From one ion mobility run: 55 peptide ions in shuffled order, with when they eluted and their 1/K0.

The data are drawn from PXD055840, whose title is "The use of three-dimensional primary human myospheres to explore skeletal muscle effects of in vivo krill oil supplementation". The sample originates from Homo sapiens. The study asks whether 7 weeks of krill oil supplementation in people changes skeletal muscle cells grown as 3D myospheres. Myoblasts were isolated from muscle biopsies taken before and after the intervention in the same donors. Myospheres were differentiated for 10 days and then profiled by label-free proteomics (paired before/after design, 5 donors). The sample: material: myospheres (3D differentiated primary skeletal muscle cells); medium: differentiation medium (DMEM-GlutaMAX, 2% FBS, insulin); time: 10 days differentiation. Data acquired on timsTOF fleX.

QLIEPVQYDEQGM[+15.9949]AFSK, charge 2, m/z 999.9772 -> 1/K0 1.130, RT 26.9 min
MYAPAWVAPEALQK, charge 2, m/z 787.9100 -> 1/K0 1.017, RT 32.6 min
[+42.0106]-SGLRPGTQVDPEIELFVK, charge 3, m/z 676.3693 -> 1/K0 0.906, RT 36.7 min
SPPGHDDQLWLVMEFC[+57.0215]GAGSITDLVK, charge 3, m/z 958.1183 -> 1/K0 0.996, RT 42.0 min
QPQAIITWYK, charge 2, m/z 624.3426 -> 1/K0 0.905, RT 29.4 min
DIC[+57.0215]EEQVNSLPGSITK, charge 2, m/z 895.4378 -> 1/K0 1.058, RT 25.8 min
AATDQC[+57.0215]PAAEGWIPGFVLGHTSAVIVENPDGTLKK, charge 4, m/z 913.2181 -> 1/K0 1.101, RT 37.7 min
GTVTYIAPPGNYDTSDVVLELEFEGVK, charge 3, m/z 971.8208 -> 1/K0 1.072, RT 41.0 min
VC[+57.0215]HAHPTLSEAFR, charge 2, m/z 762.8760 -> 1/K0 0.997, RT 14.3 min
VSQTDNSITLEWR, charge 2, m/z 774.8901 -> 1/K0 0.989, RT 27.9 min
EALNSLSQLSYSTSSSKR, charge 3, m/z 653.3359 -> 1/K0 0.894, RT 22.7 min
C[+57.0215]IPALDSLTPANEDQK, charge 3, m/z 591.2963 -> 1/K0 0.867, RT 29.1 min
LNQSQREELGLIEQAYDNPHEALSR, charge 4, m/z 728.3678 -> 1/K0 0.931, RT 30.5 min
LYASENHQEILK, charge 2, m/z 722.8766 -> 1/K0 0.987, RT 14.1 min
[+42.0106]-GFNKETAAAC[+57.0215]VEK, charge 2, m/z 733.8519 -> 1/K0 0.974, RT 21.2 min
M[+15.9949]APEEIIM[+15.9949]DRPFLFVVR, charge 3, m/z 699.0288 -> 1/K0 0.903, RT 35.8 min
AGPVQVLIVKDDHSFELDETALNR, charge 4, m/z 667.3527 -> 1/K0 0.872, RT 32.0 min
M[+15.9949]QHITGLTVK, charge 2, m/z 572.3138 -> 1/K0 0.876, RT 12.9 min
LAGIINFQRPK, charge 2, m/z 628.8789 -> 1/K0 0.955, RT 24.0 min
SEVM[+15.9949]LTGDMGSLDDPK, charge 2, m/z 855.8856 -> 1/K0 1.050, RT 25.6 min
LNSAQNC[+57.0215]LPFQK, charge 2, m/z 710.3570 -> 1/K0 0.939, RT 21.8 min
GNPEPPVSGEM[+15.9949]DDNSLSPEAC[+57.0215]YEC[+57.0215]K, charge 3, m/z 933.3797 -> 1/K0 0.957, RT 21.7 min
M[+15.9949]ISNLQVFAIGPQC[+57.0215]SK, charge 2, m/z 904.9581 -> 1/K0 1.087, RT 32.4 min
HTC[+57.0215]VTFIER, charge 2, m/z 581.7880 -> 1/K0 0.874, RT 18.1 min
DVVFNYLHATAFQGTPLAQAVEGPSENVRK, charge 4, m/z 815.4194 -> 1/K0 0.982, RT 37.1 min
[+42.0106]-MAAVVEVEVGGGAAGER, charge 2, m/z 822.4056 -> 1/K0 1.010, RT 20.9 min
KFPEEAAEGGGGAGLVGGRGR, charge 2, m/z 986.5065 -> 1/K0 1.157, RT 31.5 min
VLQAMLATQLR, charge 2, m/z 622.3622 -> 1/K0 0.911, RT 29.3 min
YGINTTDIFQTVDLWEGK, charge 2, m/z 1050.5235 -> 1/K0 1.177, RT 42.0 min
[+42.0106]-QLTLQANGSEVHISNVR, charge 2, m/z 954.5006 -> 1/K0 1.148, RT 26.5 min
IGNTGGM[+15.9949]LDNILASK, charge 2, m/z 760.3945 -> 1/K0 0.989, RT 26.9 min
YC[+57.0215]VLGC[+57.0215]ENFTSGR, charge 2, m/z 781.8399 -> 1/K0 0.989, RT 25.2 min
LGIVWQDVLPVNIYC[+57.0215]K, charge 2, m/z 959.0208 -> 1/K0 1.148, RT 41.9 min
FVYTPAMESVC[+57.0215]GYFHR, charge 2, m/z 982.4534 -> 1/K0 1.220, RT 32.9 min
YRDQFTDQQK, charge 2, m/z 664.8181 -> 1/K0 0.889, RT 8.7 min
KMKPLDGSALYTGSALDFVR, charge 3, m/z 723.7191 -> 1/K0 0.891, RT 31.2 min
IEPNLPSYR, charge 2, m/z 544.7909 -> 1/K0 0.851, RT 20.8 min
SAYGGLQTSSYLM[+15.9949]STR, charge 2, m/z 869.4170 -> 1/K0 1.041, RT 23.8 min
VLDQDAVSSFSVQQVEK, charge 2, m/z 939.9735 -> 1/K0 1.099, RT 28.0 min
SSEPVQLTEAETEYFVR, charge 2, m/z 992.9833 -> 1/K0 1.145, RT 33.2 min
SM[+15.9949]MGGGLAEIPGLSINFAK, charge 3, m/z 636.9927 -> 1/K0 0.898, RT 38.3 min
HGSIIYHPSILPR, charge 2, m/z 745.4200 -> 1/K0 1.023, RT 20.3 min
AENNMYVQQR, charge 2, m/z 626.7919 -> 1/K0 0.880, RT 10.8 min
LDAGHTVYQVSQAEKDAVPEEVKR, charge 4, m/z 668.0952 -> 1/K0 0.890, RT 22.4 min
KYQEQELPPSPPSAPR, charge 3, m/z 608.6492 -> 1/K0 0.863, RT 15.4 min
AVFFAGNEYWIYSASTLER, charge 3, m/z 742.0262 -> 1/K0 0.965, RT 40.3 min
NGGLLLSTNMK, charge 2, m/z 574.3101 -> 1/K0 0.857, RT 34.0 min
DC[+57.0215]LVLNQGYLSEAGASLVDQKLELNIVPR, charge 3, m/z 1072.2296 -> 1/K0 1.108, RT 41.3 min
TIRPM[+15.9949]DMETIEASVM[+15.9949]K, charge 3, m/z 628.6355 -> 1/K0 0.865, RT 24.3 min
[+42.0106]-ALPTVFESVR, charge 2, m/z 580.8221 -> 1/K0 0.871, RT 27.4 min
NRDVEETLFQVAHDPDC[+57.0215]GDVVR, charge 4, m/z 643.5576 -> 1/K0 0.858, RT 29.7 min
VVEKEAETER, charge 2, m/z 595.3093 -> 1/K0 0.860, RT 5.2 min
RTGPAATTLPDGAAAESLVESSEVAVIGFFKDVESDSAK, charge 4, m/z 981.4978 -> 1/K0 1.155, RT 42.1 min
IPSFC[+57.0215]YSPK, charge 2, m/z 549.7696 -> 1/K0 0.869, RT 23.4 min
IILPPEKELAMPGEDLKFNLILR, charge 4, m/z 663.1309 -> 1/K0 0.881, RT 37.5 min